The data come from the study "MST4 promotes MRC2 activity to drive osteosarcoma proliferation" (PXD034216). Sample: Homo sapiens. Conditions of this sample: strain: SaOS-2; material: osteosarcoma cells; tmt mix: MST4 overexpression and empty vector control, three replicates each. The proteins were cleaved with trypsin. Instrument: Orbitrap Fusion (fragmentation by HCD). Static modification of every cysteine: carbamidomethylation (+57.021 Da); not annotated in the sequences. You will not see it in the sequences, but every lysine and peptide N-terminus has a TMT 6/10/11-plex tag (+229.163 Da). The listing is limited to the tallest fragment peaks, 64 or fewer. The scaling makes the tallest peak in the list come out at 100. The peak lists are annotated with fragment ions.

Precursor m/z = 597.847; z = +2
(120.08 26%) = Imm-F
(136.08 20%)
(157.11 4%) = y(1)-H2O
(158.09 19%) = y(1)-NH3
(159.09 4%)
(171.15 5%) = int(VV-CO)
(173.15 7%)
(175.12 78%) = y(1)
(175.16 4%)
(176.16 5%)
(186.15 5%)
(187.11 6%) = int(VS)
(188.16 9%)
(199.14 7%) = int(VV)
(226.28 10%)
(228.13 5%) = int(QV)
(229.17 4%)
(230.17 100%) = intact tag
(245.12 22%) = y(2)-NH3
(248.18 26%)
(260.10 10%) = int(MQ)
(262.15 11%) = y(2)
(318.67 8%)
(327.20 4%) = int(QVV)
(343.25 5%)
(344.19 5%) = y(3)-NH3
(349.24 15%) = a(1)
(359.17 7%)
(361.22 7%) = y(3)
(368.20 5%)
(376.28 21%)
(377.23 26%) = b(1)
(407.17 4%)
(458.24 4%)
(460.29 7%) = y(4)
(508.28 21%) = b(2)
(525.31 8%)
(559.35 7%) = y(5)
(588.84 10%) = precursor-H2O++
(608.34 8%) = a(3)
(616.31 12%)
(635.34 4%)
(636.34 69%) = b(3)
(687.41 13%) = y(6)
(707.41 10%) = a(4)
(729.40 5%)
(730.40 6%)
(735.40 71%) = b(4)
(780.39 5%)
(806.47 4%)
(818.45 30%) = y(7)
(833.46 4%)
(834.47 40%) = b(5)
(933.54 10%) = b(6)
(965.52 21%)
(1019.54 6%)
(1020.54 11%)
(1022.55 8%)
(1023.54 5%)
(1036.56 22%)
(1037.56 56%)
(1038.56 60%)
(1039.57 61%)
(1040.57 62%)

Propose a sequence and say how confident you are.
1) FMQVVVSR, probability 0.99

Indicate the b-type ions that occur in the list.
b1, b2, b3, b4, b5 and b6.

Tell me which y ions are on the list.
y1, y2, y3, y4, y5, y6 and y7.

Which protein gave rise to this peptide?
Hepatocyte growth factor receptor (MET, P08581), residues 462 to 469.